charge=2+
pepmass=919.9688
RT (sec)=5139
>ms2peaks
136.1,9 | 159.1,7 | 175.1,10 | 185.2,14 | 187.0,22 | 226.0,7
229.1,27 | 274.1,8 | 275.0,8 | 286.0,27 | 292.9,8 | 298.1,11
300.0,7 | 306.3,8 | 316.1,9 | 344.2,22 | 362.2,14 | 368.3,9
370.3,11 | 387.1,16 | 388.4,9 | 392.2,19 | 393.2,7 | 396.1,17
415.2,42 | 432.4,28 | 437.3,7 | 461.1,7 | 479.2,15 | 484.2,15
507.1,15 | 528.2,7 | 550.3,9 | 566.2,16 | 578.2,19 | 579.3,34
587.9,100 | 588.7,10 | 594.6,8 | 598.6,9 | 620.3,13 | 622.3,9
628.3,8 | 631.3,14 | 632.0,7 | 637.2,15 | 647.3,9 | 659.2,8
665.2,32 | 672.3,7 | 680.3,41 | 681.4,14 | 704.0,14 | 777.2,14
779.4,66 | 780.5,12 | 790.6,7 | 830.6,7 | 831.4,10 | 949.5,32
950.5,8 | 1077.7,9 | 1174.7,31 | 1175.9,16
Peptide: ADVEYSPQGIVTFSGLR
Match probability: 99%
Mods: none; Monoisotopic mass: 1837.9210 Da; Precursor error: +1.1 ppm; Intensity explained: 57%; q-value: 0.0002; Protein match: Translocation/assembly module TamB domain-containing protein (N4G62_08225, A0ABU5LPZ6); Position in protein: 548-564; Precursor neutral mass: 1837.923 Da
Assignments:
m/z 136.1: Imm-Y
m/z 159.1: a(2)+
m/z 175.1: y(1)+
m/z 187.0: b(2)+
m/z 286.0: b(3)+
m/z 387.1: a(4)+
m/z 415.2: b(4)+
m/z 432.4: y(4)+
m/z 578.2: b(5)+
m/z 579.3: y(5)+
m/z 587.9: y(11)++
m/z 631.3: y(12)++
m/z 637.2: a(6)+
m/z 647.3: b(6)-H2O+
m/z 665.2: b(6)+
m/z 680.3: y(6)+
m/z 681.4: y(6)+ 13C
m/z 779.4: y(7)+
m/z 780.5: y(7)+ 13C
m/z 949.5: y(9)+
m/z 950.5: y(9)+ 13C
m/z 1077.7: y(10)+
m/z 1174.7: y(11)+

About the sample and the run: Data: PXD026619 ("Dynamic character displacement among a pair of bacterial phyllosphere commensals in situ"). Organisms in this study: Rhizobium sp. Leaf68 and Sphingomonas sp. Leaf257. The digest was prepared with trypsin. Spectra were recorded on Orbitrap Fusion using HCD fragmentation. The fragment scans are low resolution (about ±0.5 m/z).